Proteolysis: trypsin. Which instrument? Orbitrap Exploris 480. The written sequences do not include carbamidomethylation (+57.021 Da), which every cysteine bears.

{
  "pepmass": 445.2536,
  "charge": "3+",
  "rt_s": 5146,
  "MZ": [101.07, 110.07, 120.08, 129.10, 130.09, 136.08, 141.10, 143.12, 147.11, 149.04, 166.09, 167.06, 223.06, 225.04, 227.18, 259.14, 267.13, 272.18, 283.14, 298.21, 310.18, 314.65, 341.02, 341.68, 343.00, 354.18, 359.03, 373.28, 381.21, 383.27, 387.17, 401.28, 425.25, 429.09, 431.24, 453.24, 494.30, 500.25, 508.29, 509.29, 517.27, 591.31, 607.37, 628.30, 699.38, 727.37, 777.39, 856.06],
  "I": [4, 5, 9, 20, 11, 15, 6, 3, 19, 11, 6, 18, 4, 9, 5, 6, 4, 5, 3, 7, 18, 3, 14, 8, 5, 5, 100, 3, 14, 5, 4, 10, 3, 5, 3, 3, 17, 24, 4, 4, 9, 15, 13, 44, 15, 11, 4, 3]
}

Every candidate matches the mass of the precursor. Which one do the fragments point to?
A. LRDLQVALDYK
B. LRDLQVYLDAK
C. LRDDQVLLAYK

C fits best. Count of matched b and y ions: 2 for A, 1 for B and 9 for C.

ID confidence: 99%
Identified fragments:
147.11: y1
310.18: y2
381.21: y3
494.30: y4
607.37: y5
500.25: b4
628.30: b5
314.65: b5²⁺
727.37: b6
129.10: y1-H2O
130.09: y1-NH3
699.38: a6
298.21: int LLA
101.07: immonium Q
136.08: immonium Y